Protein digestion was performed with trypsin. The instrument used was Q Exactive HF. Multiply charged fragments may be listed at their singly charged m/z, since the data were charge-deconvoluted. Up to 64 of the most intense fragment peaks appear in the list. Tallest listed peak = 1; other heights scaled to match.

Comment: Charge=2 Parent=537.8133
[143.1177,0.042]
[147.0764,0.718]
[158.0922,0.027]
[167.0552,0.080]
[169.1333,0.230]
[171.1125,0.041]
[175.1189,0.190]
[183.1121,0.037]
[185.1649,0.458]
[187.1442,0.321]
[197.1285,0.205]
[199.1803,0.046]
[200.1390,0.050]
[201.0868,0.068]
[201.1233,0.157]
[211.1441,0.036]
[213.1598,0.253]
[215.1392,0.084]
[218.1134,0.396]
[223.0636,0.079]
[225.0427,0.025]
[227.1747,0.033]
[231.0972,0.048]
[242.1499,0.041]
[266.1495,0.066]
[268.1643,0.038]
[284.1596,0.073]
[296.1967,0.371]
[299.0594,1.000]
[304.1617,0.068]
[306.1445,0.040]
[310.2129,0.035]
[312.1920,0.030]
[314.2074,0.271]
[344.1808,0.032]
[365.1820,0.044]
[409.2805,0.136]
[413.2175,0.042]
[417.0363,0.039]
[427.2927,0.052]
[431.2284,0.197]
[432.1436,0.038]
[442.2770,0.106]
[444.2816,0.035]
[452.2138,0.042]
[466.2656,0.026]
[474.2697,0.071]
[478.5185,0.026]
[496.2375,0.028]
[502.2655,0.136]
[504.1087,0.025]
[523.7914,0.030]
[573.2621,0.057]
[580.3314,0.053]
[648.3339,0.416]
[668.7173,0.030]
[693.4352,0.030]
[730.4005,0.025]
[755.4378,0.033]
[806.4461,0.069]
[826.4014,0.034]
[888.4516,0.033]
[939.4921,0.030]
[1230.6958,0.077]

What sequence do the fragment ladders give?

Precursor (2+) at m/z 537.8133: neutral mass 1073.612 Da.

The y-ion series, read from the C-terminus, with a start of 19.018 (water plus a proton):
y1 147.0764: +128.0586 = Q
y2 218.1134: +71.0370 = A
y3 365.1820: +147.0686 = F
y4 452.2138: +87.0318 = S
y6 648.3339: +196.1201 = possibly P + V (order not shown)
The whole peptide (MH+) lies 426.29 above the last y ion, matching residues not identified by this step

b ladder from the N-terminus, baseline proton = 1.007:
b2 213.1598: +212.1525 = possibly L/I + V (order not shown)
b3 314.2074: +101.0476 = T
b4 427.2927: +113.0853 = L/I

Result: <212.1525>TL<196.1201>SFAQ, incomplete where a mass is shown. Any L could be I.

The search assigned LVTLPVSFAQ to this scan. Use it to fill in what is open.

Gap 212.1525 -> LV (212.152)
Gap 196.1201 -> PV (196.121)
The peptide's calculated mass is 1073.612 Da.

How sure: 0.99
Peaks accounted for:
147.0764 → y1 +Q
218.1134 → y2 +A
365.1820 → y3 +F
452.2138 → y4 +S
648.3339 → y6 +PV
213.1598 → b2 +LV
314.2074 → b3 +T
427.2927 → b4 +L
201.0868 → y2-NH3
296.1967 → b3-H2O
409.2805 → b4-H2O
185.1649 → a2
169.1333 → int(PV-CO)
183.1121 → int(VT-H2O)
187.1442 → int(TL-CO)
197.1285 → int(PV)
201.1233 → int(VT)
211.1441 → int(LP)
215.1392 → int(TL)
266.1495 → int(PVS-H2O)
284.1596 → int(PVS)
306.1445 → int(SFA)
310.2129 → int(LPV)
312.1920 → int(TLP)
431.2284 → int(PVSF)
502.2655 → int(PVSFA)